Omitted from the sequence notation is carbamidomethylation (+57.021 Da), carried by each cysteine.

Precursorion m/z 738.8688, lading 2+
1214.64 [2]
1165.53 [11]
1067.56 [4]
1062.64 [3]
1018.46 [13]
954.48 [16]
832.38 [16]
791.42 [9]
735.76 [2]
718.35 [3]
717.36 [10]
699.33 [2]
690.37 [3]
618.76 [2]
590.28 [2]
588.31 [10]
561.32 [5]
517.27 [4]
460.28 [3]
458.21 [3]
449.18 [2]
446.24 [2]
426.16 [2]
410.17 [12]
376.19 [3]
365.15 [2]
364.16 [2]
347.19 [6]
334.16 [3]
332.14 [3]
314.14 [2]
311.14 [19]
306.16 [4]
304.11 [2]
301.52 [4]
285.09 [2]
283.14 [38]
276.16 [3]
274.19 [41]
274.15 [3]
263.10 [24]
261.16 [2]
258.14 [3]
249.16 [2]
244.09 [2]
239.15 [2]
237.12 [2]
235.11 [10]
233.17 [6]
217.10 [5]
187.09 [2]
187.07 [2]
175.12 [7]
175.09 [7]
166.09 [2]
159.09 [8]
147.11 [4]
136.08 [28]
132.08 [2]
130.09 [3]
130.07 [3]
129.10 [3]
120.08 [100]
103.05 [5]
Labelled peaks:
ion	m/z
immonium F	120.08
immonium Y	136.08
b2	263.10
y8	954.48
b3	410.17
a2	235.11
y7	791.42
y3	347.19
internal-FL-CO	233.17
y5	561.32
y1	147.11
y9	1067.56
y6	690.37
y4	460.28
internal-TET	332.14
y2-H2O	258.14
internal-DFL	376.19
y2	276.16
y1-NH3	130.09
y1-H2O	129.10
internal-FL	261.16
internal-TET-H2O	314.14
y10	1214.64
Proposed peptide: FDFLYTETLAEK
Certainty: 0.99
PTMs: none; Chemical formula: C70H101N13O22; Calculated monoisotopic mass: 1475.7184 Da; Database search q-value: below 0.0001; Observed mass: 1475.723 Da
Probable second peptide in the scan: FYFWDEAAGDVR, charge 2, m/z 738.33; its peaks: y1 175.12, y2 274.19, b2 311.14, y4 446.24, b3 458.21, y5 517.27, y6 588.31, y7 717.36, y8 832.38, y9 1018.46, y10 1165.53

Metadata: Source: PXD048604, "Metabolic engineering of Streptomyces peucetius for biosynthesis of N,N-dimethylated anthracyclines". Origin (species): Streptomyces peucetius subsp. caesius. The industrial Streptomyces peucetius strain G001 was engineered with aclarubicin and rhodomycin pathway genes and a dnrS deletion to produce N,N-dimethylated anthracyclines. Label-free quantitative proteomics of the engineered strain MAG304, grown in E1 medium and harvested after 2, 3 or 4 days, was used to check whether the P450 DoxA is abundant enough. For digestion, trypsin was used. Precursors were fragmented using HCD; instrument: Q Exactive HF.